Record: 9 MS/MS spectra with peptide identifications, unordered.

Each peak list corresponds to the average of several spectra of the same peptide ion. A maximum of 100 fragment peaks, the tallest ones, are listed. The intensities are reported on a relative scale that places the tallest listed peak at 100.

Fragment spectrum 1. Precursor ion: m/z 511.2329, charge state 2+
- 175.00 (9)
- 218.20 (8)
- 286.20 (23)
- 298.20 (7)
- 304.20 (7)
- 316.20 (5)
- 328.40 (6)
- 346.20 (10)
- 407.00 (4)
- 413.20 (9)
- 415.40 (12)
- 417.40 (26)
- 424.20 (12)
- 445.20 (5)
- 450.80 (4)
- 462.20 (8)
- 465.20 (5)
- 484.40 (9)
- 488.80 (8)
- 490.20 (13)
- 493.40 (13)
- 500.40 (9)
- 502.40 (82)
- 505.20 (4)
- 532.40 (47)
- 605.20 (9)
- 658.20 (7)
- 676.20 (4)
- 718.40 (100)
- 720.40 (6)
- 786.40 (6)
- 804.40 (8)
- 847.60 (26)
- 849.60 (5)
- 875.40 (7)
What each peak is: y2 at 218.20, y3 at 346.20, y4 at 417.40, y5 at 532.40, y6 at 718.40, y7 at 847.60, y7²⁺ at 424.20, b2 at 175.00, b3 at 304.20, b4 at 490.20, b5 at 605.20, b6 at 676.20, b7 at 804.40, b8 at 875.40, y7-H2O²⁺ at 415.40, b3-H2O at 286.20, b6-H2O at 658.20, b7-H2O at 786.40, a4 at 462.20, p-H2O²⁺ at 502.40
Ranked matches: {"SSEWDAQAK": "very strong"}
Explained intensity: 81%

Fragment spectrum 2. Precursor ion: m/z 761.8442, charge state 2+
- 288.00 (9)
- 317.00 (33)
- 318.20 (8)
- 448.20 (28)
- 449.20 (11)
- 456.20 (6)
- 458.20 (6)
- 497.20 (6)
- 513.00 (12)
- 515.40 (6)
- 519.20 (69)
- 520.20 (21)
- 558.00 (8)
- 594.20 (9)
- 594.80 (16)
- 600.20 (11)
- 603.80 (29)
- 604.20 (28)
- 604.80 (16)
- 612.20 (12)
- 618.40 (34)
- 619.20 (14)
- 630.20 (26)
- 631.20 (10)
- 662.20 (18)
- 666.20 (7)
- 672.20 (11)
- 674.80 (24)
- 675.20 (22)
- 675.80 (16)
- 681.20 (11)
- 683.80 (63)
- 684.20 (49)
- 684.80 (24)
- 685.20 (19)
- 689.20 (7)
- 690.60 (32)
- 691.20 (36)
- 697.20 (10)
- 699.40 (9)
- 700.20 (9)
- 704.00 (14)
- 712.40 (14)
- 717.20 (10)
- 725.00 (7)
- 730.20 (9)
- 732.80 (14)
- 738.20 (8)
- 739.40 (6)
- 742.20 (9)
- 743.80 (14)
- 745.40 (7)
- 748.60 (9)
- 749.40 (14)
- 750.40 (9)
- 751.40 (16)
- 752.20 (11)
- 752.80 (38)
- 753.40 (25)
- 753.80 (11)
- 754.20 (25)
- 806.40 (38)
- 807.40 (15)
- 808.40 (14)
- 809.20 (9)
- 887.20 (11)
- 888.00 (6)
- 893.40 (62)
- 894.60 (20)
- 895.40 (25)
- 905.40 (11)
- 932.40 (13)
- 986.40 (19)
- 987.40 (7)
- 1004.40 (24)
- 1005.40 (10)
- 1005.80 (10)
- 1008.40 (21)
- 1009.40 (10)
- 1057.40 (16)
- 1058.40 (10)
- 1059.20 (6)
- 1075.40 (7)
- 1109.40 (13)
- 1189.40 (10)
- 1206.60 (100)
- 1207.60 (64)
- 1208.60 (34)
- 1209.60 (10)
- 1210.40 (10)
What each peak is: y3 at 448.20, y4 at 519.20, y5 at 618.40, y6 at 749.40, y7 at 806.40, y8 at 893.40, y9 at 1008.40, y10 at 1109.40, y11 at 1206.60, y11²⁺ at 603.80, y12²⁺ at 683.80, y13²⁺ at 712.40, b3 at 317.00, b6 at 630.20, b7 at 717.20, b9 at 905.40, b10 at 1004.40, b11 at 1075.40, b5-H2O at 497.20, b6-H2O at 612.20, b10-H2O at 986.40, b11-H2O at 1057.40, a7 at 689.20, p-H2O²⁺ at 752.80, y3 iso1 at 449.20, y4 iso1 at 520.20, b6 iso1 at 631.20, y7 iso1 at 807.40, y8 iso1 at 894.60, b10 iso1 at 1005.40, y9 iso1 at 1009.40, b11-H2O iso1 at 1058.40, y11 iso1 at 1207.60
Ranked matches: {"VGC(cam)PTDSGMVAC(cam)LR": "very strong"}
Explained intensity: 52%

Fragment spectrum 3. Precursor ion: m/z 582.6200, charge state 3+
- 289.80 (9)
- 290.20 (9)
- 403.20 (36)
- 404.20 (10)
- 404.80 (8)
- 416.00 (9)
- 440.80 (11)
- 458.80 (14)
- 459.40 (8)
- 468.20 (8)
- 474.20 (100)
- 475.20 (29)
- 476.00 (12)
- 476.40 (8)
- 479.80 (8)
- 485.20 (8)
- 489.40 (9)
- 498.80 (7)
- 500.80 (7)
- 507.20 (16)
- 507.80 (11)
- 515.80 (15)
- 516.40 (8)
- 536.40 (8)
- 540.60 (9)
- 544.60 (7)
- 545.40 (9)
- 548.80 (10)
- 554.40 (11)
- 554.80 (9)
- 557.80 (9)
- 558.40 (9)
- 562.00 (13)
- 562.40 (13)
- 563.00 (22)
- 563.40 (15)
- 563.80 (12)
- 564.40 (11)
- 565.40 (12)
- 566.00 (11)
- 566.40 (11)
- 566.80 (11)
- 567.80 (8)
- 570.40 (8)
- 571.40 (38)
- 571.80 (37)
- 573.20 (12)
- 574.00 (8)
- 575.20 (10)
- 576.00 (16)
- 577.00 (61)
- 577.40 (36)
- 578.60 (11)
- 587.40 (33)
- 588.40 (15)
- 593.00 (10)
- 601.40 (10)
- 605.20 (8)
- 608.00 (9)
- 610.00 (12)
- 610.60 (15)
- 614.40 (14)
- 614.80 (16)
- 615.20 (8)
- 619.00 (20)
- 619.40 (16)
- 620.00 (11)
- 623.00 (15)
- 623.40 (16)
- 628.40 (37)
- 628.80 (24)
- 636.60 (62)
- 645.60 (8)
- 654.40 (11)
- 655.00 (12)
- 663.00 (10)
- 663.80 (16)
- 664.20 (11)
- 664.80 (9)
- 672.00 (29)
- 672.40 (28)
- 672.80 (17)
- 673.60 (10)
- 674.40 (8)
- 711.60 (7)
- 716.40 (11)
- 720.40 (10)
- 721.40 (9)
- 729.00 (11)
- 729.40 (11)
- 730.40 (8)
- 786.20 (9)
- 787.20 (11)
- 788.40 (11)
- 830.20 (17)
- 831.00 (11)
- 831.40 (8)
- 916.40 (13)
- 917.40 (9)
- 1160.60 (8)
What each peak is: y2 at 290.20, y3 at 403.20, y4 at 474.20, y5 at 587.40, y6 at 716.40, y7²⁺ at 416.00, y8²⁺ at 479.80, y9²⁺ at 544.60, b4 at 485.20, b8 at 916.40, b8²⁺ at 458.80, b9²⁺ at 515.80, b11²⁺ at 636.60, b12²⁺ at 672.40, b13²⁺ at 729.00, b10-H2O²⁺ at 571.40, p-H2O³⁺ at 577.00, y3 iso1 at 404.20, y4 iso1 at 475.20, y5 iso1 at 588.40, b8 iso1 at 917.40
Ranked matches: {"YAHLSSEQNEIAIDR": "very strong"}
Explained intensity: 35%

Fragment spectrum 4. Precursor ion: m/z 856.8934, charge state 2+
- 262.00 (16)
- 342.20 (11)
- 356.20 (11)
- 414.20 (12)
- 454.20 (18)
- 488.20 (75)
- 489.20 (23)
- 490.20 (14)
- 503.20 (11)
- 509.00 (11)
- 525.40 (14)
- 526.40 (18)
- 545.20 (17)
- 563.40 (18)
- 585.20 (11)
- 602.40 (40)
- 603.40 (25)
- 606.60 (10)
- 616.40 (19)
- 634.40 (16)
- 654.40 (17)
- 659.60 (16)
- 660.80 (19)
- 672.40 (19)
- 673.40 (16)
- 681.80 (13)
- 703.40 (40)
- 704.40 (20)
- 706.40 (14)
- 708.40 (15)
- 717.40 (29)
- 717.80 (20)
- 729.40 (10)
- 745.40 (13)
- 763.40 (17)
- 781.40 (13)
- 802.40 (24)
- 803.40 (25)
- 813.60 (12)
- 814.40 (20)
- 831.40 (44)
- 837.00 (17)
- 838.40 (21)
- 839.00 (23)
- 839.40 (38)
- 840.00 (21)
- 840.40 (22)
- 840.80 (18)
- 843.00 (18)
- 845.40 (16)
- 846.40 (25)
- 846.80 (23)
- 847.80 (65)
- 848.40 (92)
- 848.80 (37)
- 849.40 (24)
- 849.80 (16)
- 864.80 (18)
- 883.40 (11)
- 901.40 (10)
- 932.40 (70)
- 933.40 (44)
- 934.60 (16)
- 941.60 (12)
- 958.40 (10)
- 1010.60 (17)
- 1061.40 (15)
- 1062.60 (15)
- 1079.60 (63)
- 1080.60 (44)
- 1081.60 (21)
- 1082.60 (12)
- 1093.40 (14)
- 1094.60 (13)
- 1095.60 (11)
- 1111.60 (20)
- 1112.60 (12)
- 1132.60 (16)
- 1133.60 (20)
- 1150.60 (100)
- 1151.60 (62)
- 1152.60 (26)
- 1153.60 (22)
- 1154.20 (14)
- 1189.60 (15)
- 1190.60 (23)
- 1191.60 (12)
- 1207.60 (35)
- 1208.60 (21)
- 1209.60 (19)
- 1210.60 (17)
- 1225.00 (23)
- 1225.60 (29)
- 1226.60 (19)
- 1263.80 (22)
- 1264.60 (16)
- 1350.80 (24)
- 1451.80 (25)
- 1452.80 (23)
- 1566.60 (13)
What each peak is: y4 at 488.20, y5 at 602.40, y6 at 703.40, y7 at 831.40, y8 at 932.40, y9 at 1079.60, y10 at 1150.60, y11 at 1263.80, y12 at 1350.80, b5 at 563.40, b6 at 634.40, b7 at 781.40, b9 at 1010.60, b10 at 1111.60, b11 at 1225.60, b14 at 1566.60, y7-NH3 at 814.40, y10-H2O at 1132.60, y10-NH3 at 1133.60, b5-H2O at 545.20, b6-H2O at 616.40, b7-H2O at 763.40, b11-H2O at 1207.60, b2 or y2 at 262.00, y13 or b13 at 1451.80, p-H2O²⁺ at 847.80, y4 iso1 at 489.20, y6 iso1 at 704.40, y8 iso1 at 933.40, y9 iso1 at 1080.60, b10 iso1 at 1112.60, y10 iso1 at 1151.60, b11 iso1 at 1226.60
Ranked matches: {"TC(cam)TSIAFTQTNPEDK": "very strong"}
Explained intensity: 46%

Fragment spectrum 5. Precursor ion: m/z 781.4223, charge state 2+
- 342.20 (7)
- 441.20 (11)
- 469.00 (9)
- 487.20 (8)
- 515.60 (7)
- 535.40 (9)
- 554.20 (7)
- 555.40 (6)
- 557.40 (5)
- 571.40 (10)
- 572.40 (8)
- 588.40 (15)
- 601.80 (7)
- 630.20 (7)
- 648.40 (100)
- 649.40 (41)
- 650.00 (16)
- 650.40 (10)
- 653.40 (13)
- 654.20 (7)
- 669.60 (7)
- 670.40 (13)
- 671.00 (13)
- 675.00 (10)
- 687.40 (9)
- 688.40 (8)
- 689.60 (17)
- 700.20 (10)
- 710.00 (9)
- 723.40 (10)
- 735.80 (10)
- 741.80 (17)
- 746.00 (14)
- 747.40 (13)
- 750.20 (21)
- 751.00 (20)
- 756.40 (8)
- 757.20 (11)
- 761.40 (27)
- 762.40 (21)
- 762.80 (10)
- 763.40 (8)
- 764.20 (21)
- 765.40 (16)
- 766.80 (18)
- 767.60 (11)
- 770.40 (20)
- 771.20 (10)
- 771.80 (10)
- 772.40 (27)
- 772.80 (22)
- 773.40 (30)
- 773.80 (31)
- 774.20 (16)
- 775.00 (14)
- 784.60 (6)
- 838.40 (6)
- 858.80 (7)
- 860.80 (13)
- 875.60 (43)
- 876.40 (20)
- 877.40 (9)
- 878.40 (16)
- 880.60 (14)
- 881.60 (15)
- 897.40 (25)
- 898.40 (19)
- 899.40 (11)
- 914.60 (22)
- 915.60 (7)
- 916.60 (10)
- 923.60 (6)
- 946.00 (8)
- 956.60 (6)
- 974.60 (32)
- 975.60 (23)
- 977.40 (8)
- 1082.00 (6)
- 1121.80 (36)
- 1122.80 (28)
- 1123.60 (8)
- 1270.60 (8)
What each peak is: y5 at 648.40, y6 at 761.40, y7 at 875.60, y8 at 974.60, y9 at 1121.80, y11²⁺ at 675.00, b4 at 441.20, b5 at 588.40, b6 at 687.40, b8 at 914.60, y8-H2O at 956.60, b5-NH3 at 571.40, b6-NH3 at 670.40, b7-NH3 at 784.60, b11-NH3 at 1270.60, p-H2O²⁺ at 772.40, y5 iso1 at 649.40, y7 iso1 at 876.40, b8 iso1 at 915.60, y8 iso1 at 975.60, y9 iso1 at 1122.80
Ranked matches: {"VNNLFVNLPFEQK": "very strong"}
Explained intensity: 40%

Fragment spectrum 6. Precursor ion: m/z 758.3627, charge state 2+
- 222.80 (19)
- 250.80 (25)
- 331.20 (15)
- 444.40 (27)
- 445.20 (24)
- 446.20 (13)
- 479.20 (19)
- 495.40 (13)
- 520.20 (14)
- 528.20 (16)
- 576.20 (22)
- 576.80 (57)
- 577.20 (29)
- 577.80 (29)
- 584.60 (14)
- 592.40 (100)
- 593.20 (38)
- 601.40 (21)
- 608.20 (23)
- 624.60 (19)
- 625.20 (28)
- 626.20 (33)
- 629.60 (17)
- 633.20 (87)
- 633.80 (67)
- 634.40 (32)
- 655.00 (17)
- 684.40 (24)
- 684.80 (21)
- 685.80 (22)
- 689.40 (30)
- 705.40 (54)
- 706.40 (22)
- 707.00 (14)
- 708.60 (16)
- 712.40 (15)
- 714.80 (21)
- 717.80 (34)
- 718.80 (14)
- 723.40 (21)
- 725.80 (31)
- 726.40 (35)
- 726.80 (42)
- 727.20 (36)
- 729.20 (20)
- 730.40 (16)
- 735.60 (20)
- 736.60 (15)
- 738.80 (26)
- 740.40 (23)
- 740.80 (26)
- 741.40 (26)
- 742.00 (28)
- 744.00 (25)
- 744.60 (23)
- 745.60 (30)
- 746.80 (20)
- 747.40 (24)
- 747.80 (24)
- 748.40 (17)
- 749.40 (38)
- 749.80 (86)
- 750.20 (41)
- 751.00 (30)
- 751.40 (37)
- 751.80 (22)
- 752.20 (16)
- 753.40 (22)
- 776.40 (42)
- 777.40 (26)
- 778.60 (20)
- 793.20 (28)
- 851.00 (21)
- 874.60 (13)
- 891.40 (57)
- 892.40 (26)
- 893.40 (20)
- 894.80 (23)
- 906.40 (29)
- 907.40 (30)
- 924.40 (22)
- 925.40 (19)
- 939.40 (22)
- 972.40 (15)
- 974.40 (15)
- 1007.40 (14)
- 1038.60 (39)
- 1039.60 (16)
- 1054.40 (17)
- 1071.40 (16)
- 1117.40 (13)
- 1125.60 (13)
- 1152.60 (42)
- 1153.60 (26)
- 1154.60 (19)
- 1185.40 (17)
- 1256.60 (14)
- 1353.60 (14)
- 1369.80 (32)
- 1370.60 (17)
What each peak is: y3 at 331.20, y5 at 592.40, y6 at 705.40, y7 at 776.40, y8 at 891.40, y9 at 1038.60, y10 at 1152.60, y10²⁺ at 576.80, y11²⁺ at 633.80, b5 at 625.20, b6 at 740.40, b8 at 924.40, b9 at 1071.40, b10 at 1185.40, b11 at 1256.60, b12 at 1369.80, b5-NH3 at 608.20, b6-NH3 at 723.40, b8-H2O at 906.40, b8-NH3 at 907.40, b9-NH3 at 1054.40, p-H2O²⁺ at 749.80, y6 iso1 at 706.40, y7 iso1 at 777.40, y8 iso1 at 892.40, y9 iso1 at 1039.60, y10 iso1 at 1153.60
Ranked matches: {"SYLNM(ox)DAIM(ox)NAIK": "very strong"}
Explained intensity: 36%

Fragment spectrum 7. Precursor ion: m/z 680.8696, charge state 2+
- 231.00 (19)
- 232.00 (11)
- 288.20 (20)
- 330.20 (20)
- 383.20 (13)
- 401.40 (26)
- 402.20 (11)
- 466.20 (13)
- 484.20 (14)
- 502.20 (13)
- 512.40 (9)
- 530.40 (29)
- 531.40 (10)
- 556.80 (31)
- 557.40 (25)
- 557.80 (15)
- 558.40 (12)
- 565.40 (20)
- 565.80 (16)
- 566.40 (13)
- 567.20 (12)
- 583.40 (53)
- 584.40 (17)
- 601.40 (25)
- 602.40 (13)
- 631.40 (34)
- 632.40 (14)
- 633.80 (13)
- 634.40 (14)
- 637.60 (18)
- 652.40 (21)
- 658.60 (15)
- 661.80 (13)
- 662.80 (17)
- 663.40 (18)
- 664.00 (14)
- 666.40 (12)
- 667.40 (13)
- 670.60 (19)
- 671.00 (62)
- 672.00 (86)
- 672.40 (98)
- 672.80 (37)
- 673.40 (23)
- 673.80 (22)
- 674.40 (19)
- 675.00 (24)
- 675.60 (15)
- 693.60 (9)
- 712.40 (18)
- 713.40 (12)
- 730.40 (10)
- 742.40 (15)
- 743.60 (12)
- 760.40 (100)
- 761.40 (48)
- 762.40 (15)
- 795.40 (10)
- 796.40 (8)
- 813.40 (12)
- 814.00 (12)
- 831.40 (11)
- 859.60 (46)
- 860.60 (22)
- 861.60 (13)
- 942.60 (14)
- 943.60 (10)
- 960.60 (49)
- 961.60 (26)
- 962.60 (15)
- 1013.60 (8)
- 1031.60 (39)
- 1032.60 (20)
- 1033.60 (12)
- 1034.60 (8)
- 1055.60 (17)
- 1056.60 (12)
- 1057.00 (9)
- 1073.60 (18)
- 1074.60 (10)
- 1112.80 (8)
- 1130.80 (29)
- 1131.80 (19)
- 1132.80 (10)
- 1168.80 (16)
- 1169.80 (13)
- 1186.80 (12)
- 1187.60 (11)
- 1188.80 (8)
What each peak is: y2 at 288.20, y3 at 401.40, y4 at 530.40, y5 at 631.40, y6 at 760.40, y7 at 859.60, y8 at 960.60, y9 at 1031.60, y10 at 1130.80, b3 at 330.20, b5 at 502.20, b6 at 601.40, b7 at 730.40, b8 at 831.40, b10 at 1073.60, y4-H2O at 512.40, y9-H2O at 1013.60, b6-H2O at 583.40, b7-H2O at 712.40, b10-H2O at 1055.60, y8-H2O or b9-H2O at 942.60, p-H2O²⁺ at 672.00, y4 iso1 at 531.40, b6-H2O iso1 at 584.40, b6 iso1 at 602.40, y5 iso1 at 632.40, y6 iso1 at 761.40, y7 iso1 at 860.60, y8 iso1 at 961.60, y9 iso1 at 1032.60, b10-H2O iso1 at 1056.60, b10 iso1 at 1074.60, y10 iso1 at 1131.80
Ranked matches: {"TEVATVETELLR": "very strong"}
Explained intensity: 48%

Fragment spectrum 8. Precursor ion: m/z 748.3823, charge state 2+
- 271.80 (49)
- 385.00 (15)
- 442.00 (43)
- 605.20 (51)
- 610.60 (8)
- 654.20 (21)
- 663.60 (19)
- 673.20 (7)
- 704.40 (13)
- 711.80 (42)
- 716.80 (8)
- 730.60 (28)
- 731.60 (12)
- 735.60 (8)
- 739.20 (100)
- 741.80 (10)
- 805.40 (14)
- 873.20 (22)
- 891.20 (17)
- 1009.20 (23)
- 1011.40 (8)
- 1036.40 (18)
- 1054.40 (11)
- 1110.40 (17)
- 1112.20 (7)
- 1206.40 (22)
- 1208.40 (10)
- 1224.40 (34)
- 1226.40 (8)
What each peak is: y2 at 271.80, y3 at 385.00, y4 at 442.00, y5 at 605.20, y6 at 704.40, y7 at 805.40, y9 at 1009.20, y10 at 1110.40, y12²⁺ at 663.60, b9 at 891.20, b10 at 1054.40, b12 at 1224.40, y11-H2O²⁺ at 610.60, y12-H2O²⁺ at 654.20, b7-H2O at 673.20, b9-H2O at 873.20, b10-H2O at 1036.40, b12-H2O at 1206.40, p-H2O²⁺ at 739.20
Ranked matches: {"VASQTGM(ox)TVYGLPR": "very strong"}
Explained intensity: 78%

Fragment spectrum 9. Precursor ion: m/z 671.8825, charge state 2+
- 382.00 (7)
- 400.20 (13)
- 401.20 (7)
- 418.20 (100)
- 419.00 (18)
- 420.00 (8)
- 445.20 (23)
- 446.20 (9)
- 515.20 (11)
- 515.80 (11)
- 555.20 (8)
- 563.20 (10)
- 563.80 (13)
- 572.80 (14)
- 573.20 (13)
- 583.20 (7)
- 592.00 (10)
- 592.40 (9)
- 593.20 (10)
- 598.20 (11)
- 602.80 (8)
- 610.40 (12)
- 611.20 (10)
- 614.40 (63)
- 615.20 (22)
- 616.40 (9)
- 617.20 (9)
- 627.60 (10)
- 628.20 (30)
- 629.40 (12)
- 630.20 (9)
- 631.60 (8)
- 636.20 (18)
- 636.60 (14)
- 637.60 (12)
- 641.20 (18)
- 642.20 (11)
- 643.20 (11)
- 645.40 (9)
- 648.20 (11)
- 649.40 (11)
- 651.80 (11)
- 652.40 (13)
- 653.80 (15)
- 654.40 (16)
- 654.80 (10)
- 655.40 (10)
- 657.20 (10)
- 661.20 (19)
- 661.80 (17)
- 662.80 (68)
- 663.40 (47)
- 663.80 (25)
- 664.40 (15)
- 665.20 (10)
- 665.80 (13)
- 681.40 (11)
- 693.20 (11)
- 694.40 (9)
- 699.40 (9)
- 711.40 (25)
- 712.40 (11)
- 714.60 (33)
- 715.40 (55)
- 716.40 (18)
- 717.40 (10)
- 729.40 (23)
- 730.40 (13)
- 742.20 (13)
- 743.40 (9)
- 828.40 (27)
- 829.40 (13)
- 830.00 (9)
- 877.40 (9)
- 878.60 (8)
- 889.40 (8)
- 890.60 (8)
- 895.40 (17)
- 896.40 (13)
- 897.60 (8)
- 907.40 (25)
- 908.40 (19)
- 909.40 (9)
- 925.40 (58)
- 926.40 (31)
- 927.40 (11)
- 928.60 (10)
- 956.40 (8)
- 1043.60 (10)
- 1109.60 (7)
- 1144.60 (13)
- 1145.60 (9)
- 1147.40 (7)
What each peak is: y4 at 418.20, y6 at 614.40, y7 at 715.40, y8 at 828.40, y9 at 956.40, y10 at 1043.60, y11 at 1144.60, b5 at 515.20, b6 at 628.20, b7 at 729.40, b9 at 925.40, b11 at 1109.60, b6-H2O at 610.40, b7-H2O at 711.40, b9-H2O at 907.40, p-H2O²⁺ at 662.80, y7 iso1 at 716.40, b7 iso1 at 730.40, y8 iso1 at 829.40, b9-H2O iso1 at 908.40, b9 iso1 at 926.40, y11 iso1 at 1145.60
Ranked matches: {"VVTSQLTPVPSSK": "very strong"}
Explained intensity: 42%

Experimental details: Sample: Danio rerio. Ions fragmented via CID. The fragment scans are low resolution (about ±0.5 m/z).